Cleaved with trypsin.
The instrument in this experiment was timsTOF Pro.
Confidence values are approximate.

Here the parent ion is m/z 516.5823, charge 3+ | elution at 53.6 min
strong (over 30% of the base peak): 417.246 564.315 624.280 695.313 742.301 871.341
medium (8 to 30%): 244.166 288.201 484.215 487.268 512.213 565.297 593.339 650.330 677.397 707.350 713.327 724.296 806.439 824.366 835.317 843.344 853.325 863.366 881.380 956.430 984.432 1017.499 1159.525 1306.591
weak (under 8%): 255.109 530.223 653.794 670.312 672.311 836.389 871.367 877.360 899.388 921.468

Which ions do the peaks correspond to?
288.20 [y2 +IR] | 417.25 [y3 +E] | 564.32 [y4 +F] | 677.40 [y5 +L] | 806.44 [y6 +E] | 921.47 [y7 +D] | 530.22 [b4] | 742.30 [b6 +PD] | 871.34 [b7 +E] | 984.43 [b8 +L] | 512.21 [b4-H2O] | 724.30 [b6-H2O] | 853.33 [b7-H2O] | 843.34 [a7] | 956.43 [a8]

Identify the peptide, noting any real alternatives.
EDREPDELFEIR (very strong, 99%)